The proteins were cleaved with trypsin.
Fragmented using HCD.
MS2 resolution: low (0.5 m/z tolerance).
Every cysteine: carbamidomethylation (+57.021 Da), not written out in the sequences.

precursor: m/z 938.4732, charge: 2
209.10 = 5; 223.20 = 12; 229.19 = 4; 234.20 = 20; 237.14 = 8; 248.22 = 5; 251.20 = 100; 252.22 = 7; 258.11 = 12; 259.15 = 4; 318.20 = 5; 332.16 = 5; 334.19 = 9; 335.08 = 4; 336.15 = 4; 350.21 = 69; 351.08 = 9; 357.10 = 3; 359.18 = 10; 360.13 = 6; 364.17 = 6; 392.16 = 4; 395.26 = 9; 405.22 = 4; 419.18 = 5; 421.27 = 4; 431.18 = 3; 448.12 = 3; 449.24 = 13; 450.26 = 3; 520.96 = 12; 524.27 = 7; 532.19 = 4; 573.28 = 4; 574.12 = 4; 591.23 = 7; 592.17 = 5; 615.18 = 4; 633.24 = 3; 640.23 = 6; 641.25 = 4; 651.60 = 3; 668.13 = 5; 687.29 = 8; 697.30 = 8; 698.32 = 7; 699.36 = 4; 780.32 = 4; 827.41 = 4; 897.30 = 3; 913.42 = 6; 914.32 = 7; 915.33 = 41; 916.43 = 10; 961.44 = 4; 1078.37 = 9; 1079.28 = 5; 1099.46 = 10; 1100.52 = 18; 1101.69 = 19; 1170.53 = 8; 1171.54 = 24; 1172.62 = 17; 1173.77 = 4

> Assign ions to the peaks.
248.22 y2; 395.26 y3; 524.27 y4; 687.29 y5; 915.33 y7; 1078.37 y8; 251.20 b2; 350.21 b3; 449.24 b4; 961.44 b8; 897.30 y7-H2O; 332.16 b3-H2O; 431.18 b4-H2O; 520.96 b9-H2O 2+; 1171.54 b10-H2O; 223.20 a2; 421.27 a4; 351.08 b3 M+1; 450.26 b4 M+1; 916.43 y7 M+1; 1079.28 y8 M+1; 1172.62 b10-H2O M+1

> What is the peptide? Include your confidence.
LHVVTTFYPMYEFTK (0.99)

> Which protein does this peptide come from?
High-affinity zinc uptake system protein ZnuA (znuA, O34966), residues 37 to 51.